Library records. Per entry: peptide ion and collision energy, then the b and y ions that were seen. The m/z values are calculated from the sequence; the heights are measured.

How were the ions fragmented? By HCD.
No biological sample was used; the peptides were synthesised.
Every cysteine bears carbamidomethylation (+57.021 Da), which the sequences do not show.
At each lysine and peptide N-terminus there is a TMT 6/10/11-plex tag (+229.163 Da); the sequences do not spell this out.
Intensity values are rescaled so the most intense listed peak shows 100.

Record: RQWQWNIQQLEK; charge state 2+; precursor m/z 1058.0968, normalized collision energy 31
376.28,"90.0" "y1";386.27,"16.0" "b1";505.32,"100.0" "y2";514.33,"6.0" "b2";618.40,"14.0" "y3";621.34,"10.0" "b7++";
746.46,"21.0" "y4";749.40,"14.0" "b9++";828.47,"13.0" "b4";870.46,"30.0" "b11++";874.52,"30.0" "y5";987.60,"8.0" "y6";
1014.55,"12.0" "b5";1101.65,"18.0" "y7";1128.59,"12.0" "b6";1241.67,"20.0" "b7";1287.73,"15.0" "y8";1369.73,"16.0" "b8";
1497.79,"12.0" "b9";1601.86,"10.0" "y10";1610.88,"12.0" "b10";1739.92,"23.0" "b11"

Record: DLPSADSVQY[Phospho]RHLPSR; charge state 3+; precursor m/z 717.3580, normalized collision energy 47
175.12,"40.0" "y1";262.15,"5.0" "y2";305.18,"1.0" "y5++";345.20,"100.0" "b1";359.20,"44.0" "y3";458.28,"47.0" "b2";
472.29,"15.0" "y4";555.33,"4.0" "b3";609.35,"15.0" "y5";642.37,"13.0" "b4";661.82,"3.0" "y10++";713.40,"5.0" "b5";
828.43,"20.0" "b6";915.46,"7.0" "b7";1014.53,"3.0" "b8";1142.59,"2.0" "b9"

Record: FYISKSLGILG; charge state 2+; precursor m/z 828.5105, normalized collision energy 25
189.12,"1.0" "y2";377.24,"9.0" "b1";540.30,"5.0" "b2";549.34,"6.0" "b5++";592.86,"6.0" "b6++";640.39,"1.0" "y10++";
649.40,"26.0" "b7++";653.39,"7.0" "b3";677.91,"21.0" "b8++";734.45,"100.0" "b9++";740.42,"2.0" "b4";790.99,"100.0" "b10++";
916.60,"1.0" "y7";1003.63,"6.0" "y8";1116.72,"3.0" "y9";1279.78,"4.0" "y10"

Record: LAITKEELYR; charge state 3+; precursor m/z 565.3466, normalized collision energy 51
175.12,"100.0" "y1";338.18,"14.0" "y2";343.25,"73.0" "b1";414.29,"94.0" "b2";451.27,"22.0" "y3";493.34,"14.0" "b5++";
527.38,"34.0" "b3";557.87,"9.0" "b6++";580.31,"14.0" "y4";622.39,"4.0" "b7++";628.42,"15.0" "b4";709.35,"7.0" "y5"

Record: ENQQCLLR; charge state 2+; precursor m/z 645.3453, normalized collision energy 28
175.12,"100.0" "y1";288.20,"7.0" "y2";359.21,"43.0" "b1";401.29,"5.0" "y3";409.22,"7.0" "y6++";473.26,"10.0" "b2";
561.32,"7.0" "y4";601.31,"24.0" "b3";689.38,"5.0" "y5";729.37,"22.0" "b4";817.43,"11.0" "y6";889.40,"21.0" "b5";
931.48,"21.0" "y7";1002.49,"28.0" "b6";1115.57,"38.0" "b7"

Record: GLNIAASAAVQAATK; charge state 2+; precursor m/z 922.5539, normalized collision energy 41
287.19,"37.0" "b1";376.28,"37.0" "y1";400.28,"32.0" "b2";477.32,"32.0" "y2";514.32,"100.0" "b3";548.36,"24.0" "y3";
619.40,"21.0" "y4";627.40,"43.0" "b4";698.44,"41.0" "b5";747.46,"13.0" "y5";769.48,"23.0" "b6";846.52,"7.0" "y6";
856.51,"20.0" "b7";917.56,"5.0" "y7";927.55,"16.0" "b8";988.60,"4.0" "y8";998.58,"20.0" "b9";1075.63,"5.0" "y9";
1097.65,"7.0" "b10";1146.67,"4.0" "y10";1217.71,"4.0" "y11";1225.71,"4.0" "b11";1296.75,"2.0" "b12";1367.78,"1.0" "b13"